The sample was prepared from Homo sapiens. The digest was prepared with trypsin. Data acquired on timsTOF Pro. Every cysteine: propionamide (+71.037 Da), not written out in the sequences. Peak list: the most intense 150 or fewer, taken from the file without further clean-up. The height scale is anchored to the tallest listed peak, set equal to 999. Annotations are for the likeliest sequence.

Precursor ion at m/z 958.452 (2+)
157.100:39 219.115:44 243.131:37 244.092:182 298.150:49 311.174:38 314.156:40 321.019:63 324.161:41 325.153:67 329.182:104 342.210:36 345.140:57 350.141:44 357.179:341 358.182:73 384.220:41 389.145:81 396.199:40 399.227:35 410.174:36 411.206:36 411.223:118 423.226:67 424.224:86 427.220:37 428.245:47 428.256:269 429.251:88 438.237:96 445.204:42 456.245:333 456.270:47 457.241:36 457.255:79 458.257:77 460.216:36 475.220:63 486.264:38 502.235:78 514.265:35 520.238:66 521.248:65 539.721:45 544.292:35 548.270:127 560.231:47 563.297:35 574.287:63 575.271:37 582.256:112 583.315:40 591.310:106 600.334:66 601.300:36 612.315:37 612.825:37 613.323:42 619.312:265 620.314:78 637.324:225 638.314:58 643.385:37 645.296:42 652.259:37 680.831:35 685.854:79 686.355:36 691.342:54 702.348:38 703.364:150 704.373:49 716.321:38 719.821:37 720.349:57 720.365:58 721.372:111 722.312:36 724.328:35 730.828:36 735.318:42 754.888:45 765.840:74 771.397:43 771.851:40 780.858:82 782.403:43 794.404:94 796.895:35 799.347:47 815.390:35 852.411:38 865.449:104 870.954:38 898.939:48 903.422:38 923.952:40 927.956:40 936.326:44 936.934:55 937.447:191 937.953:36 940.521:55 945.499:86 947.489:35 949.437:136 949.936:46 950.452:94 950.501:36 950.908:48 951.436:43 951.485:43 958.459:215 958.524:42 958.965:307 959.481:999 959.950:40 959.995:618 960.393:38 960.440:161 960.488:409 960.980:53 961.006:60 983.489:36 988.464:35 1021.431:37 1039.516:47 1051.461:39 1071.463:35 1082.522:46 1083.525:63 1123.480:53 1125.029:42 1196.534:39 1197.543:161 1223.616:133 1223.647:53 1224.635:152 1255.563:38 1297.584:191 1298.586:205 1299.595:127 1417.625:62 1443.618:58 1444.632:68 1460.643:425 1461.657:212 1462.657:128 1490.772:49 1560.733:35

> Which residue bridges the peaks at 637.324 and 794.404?
Observed difference: 157.080. Matching residue: arginine (R) with citrullination. Residue mass: 157.085.

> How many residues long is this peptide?
17 residues long.

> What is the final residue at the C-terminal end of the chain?
That is lysine (K).

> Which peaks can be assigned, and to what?
- 423.226: y3
- 637.324: y5
- 794.404: y6
- 865.449: y7
- 1196.534: y10
- 1297.584: y11
- 1460.643: y12
- 730.828: y12(2+)
- 244.092: b3
- 357.179: b4
- 456.245: b5
- 619.312: b6
- 720.349: b7
- 1051.461: b10
- 1443.618: y12-NH3
- 722.312: y12-NH3(2+)
- 771.851: y13-NH3(2+)
- 438.237: b5-H2O
- 601.300: b6-H2O
- 702.348: b7-H2O
- 329.182: a4
- 591.310: a6
- 949.437: precursor-H2O(2+)
- 399.227: internal GELV
- 445.204: internal SEAR(cit)
- 358.182: b4 iso1
- 620.314: b6 iso1
- 949.936: precursor-H2O(2+) iso1
- 1298.586: y11 iso1
- 1299.595: y11 iso2
- 1444.632: y12-NH3 iso1
- 1461.657: y12 iso1
- 1462.657: y12 iso2

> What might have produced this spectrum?
GGELVYTDSEAR(cit)DVFEK
Conf.: 90%
Not ruled out: none in contention